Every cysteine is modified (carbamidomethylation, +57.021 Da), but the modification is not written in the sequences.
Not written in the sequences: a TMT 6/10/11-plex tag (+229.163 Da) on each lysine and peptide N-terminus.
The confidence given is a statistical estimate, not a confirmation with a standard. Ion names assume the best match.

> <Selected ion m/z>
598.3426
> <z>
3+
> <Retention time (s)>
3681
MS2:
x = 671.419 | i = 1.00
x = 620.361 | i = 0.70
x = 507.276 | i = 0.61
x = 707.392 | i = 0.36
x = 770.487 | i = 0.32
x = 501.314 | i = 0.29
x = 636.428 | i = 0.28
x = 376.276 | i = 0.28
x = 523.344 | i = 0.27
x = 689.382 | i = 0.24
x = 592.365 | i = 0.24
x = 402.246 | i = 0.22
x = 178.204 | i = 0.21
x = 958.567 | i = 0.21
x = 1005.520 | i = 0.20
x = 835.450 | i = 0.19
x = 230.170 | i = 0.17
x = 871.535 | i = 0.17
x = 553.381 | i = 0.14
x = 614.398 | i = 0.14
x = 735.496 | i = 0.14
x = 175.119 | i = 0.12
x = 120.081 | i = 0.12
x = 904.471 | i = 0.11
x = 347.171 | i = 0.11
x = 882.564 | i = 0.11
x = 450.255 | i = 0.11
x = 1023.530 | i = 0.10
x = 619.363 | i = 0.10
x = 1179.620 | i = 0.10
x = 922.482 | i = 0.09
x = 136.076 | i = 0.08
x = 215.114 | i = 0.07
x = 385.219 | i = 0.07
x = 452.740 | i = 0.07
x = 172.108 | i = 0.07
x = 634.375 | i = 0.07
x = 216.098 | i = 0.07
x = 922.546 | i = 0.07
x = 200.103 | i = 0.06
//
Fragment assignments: 136.076 imm. Y, 175.119 y1, 215.114 y2-17, 216.098 internal SQ, 230.170 whole tag, 385.219 y4-17, 402.246 y4, 450.255 b2, 501.314 y5, 507.276 b3, 592.365 a4, 614.398 y6, 620.361 b4, 671.419 y7, 689.382 b5-18, 707.392 b5, 770.487 y8, 835.450 b6, 871.535 y9, 904.471 b7-18, 922.482 b7, 958.567 y10, 1005.520 b8-18, 1023.530 b8, 1179.620 b10
Top hit: GYGLSQSTVGIVGLGR 99%
Mods: only the fixed ones | Formula: C76[13C]4H134N21[15N]O24 | Calculated monoisotopic mass: 1792.0046 Da | Error: +0.8 ppm | Share of listed intensity explained: 74% | Backbone bonds with an ion: 12 of 15 | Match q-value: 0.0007 | Protein's organism: Mus musculus | Termini: one end was not made by the enzyme | Residues the ladder does not order: G1-Y2, G13-G15

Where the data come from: Source species: Mus musculus. Sample details: run type: fraction series; material: liver; genotype: Hlcs floxed; time: 24 h fasted; tmt mix: eGFP-injected control and iCre-injected Hlcs liver knockout; fraction: 7. Protease for the digest: trypsin. Peptides were fragmented with HCD and the spectra were recorded on Orbitrap Fusion Lumos.